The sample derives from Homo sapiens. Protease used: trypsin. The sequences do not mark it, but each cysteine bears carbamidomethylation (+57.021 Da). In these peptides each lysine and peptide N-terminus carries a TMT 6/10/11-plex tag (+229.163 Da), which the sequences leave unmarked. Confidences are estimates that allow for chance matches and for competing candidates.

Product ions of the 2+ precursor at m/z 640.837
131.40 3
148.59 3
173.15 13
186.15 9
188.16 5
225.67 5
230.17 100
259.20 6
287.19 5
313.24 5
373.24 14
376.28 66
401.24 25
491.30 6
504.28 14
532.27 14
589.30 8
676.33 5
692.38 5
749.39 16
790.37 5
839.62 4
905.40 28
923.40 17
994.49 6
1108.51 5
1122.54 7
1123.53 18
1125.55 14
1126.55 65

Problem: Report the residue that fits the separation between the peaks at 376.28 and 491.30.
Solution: The distance between the peaks is 115.02, which fits the residue mass of aspartate (D), 115.03.

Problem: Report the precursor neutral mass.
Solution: Take the m/z, subtract 1.00728, multiply what remains by 2, and you get 1279.659 Da.

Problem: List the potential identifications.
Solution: GNMGSNDK
Certainty: 99%

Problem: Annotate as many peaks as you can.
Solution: 376.28: y_1, 491.30: y_2, 692.38: y_4, 749.39: y_5, 994.49: y_7, 287.19: b_1, 401.24: b_2, 532.27: b_3, 589.30: b_4, 676.33: b_5, 790.37: b_6, 905.40: b_7, 259.20: a_1, 373.24: a_2, 504.28: a_3, 230.17: tag ion

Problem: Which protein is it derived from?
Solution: Desmoglein-1 (DSG1, Q02413), residues 396 to 403.

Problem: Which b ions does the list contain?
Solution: b1, b2, b3, b4, b5, b6 and b7.

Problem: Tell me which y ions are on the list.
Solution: y1, y2, y4, y5 and y7.